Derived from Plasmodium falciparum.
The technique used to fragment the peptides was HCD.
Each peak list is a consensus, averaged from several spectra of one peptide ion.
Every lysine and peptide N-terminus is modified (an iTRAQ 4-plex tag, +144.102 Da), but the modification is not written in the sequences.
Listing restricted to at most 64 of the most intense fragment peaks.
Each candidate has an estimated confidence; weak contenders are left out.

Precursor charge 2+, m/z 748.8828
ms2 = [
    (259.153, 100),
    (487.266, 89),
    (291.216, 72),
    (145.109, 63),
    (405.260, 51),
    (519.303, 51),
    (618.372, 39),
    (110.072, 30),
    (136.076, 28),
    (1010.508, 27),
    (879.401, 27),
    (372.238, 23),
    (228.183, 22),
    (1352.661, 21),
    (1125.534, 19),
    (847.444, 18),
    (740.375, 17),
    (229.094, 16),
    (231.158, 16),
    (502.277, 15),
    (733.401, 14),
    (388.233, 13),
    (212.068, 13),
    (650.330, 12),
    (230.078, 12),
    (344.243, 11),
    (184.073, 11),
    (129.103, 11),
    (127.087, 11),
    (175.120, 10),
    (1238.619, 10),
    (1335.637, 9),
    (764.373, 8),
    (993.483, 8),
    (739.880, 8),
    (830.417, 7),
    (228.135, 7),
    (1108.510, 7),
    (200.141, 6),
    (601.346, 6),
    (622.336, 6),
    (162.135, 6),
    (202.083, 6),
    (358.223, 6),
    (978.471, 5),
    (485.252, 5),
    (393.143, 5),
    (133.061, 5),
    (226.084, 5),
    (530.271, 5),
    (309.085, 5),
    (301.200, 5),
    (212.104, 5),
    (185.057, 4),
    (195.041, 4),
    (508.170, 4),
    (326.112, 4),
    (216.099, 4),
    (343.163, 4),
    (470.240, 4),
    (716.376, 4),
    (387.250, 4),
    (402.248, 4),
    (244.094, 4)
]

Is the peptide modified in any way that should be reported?
The answer is no.

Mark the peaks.
136.076 is imm(Y) | 145.109 is whole tag | 202.083 is ND-CO internal | 229.094 is NN internal | 230.078 is ND internal | 231.158 is a1 | 259.153 is b1 | 291.216 is y1 | 344.243 is a2 | 372.238 is b2 | 387.250 is y2-H2O | 388.233 is y2-NH3 | 393.143 is DYN internal | 405.260 is y2 | 470.240 is b3-NH3 | 487.266 is b3 | 502.277 is y3-NH3 | 508.170 is DYND internal | 519.303 is y3 | 601.346 is y4-NH3 | 618.372 is y4 | 622.336 is a4 | 650.330 is b4 | 716.376 is y5-NH3 | 733.401 is y5 | 739.880 is precursor-H2O²⁺ | 740.375 is precursor-NH3²⁺ | 764.373 is b5 | 830.417 is y6-NH3 | 847.444 is y6 | 879.401 is b6 | 978.471 is b7 | 993.483 is y7-NH3 | 1010.508 is y7 | 1108.510 is y8-NH3 | 1125.534 is y8 | 1238.619 is y9

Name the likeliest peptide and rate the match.
NIDYNDVNNK (prob. 0.99)

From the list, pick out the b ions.
b1, b2, b3, b4, b5, b6 and b7.

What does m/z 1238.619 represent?
At m/z 1238.619 the ion is y9, which denotes the last 9 residues (IDYNDVNNK), charge 1+.

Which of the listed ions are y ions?
y1, y2, y3, y4, y5, y6, y7, y8 and y9.